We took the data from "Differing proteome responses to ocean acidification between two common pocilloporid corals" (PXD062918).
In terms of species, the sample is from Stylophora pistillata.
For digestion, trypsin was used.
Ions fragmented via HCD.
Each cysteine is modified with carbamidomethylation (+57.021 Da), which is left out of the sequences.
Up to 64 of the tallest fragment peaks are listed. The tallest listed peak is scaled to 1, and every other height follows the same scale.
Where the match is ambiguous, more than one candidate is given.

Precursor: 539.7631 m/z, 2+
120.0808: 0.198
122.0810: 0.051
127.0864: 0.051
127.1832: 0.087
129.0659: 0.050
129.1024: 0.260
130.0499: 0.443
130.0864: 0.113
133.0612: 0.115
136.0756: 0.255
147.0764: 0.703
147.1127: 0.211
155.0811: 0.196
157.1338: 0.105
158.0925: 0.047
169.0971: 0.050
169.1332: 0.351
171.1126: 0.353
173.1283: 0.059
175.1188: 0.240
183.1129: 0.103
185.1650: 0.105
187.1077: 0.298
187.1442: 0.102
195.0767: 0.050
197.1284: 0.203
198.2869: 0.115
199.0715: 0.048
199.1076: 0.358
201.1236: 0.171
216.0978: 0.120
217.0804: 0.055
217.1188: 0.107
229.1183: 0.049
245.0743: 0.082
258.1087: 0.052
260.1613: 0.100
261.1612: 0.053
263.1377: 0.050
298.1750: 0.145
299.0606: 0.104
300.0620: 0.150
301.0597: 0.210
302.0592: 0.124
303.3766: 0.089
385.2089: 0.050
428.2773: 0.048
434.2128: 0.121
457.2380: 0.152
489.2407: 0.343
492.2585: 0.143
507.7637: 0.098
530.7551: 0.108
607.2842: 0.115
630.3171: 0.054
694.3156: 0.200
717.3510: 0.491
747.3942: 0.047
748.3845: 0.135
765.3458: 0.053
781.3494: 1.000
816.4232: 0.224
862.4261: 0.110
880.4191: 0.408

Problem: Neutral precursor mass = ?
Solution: It is 1077.512 Da, since (m/z − 1.00728) × 2 gives that value.

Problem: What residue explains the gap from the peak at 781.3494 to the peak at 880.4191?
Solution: A residue mass of 99.0684, that of valine (V), matches the observed gap of 99.0697.

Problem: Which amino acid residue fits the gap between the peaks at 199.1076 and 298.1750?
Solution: It works out to 99.0674, which fits valine (V) (residue mass 99.0684).

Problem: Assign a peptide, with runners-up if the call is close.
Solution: TPVSSDM(ox)LGR (prob. 99%)

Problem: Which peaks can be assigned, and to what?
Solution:
mz,ion
158.0925,y1-NH3
171.1126,a2
175.1188,y1
199.1076,b2
298.1750,b3
385.2089,b4
457.2380,y9-CH4SO 2+
489.2407,y9 2+
492.2585,y4
507.7637,prec-CH4SO 2+
530.7551,prec-H2O 2+
607.2842,y5
630.3171,y6-CH4SO
694.3156,y6
717.3510,y7-CH4SO
781.3494,y7
816.4232,y8-CH4SO
880.4191,y8

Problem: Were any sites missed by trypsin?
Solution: There are none.